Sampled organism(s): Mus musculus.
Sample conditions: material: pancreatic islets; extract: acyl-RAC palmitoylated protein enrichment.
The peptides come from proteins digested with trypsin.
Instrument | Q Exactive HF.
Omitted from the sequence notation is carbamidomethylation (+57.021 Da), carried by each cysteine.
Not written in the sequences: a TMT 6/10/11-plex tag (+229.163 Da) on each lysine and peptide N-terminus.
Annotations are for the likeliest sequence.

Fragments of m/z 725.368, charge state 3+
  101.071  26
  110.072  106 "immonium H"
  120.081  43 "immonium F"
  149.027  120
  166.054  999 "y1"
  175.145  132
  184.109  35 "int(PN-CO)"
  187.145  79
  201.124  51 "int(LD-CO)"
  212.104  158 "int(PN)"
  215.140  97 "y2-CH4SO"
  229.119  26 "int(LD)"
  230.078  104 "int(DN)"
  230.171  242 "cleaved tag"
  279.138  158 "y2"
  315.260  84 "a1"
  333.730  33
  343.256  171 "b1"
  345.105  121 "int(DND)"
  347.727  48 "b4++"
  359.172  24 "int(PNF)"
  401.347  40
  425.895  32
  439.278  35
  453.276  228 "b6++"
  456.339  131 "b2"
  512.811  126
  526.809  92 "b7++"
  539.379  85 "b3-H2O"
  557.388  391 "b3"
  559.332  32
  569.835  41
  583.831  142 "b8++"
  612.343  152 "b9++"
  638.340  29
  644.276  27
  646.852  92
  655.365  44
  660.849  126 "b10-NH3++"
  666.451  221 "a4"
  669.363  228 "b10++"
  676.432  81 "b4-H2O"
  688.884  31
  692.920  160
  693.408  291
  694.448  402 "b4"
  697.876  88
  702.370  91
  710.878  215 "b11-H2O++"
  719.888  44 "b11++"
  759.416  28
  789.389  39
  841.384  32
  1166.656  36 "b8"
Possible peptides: {"IITHPNFNGNTLDNDIM(+15.99)": 0.99}
Modified residues: oxidation on M17
Formula: C91[13C]4H149N24[15N]O31S
Calculated monoisotopic mass: 2173.0677 Da
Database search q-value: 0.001
Taxon: Sus scrofa
Neutral mass: 2173.082 Da
Order not fixed by the main ion series: P5-N6, L12-D15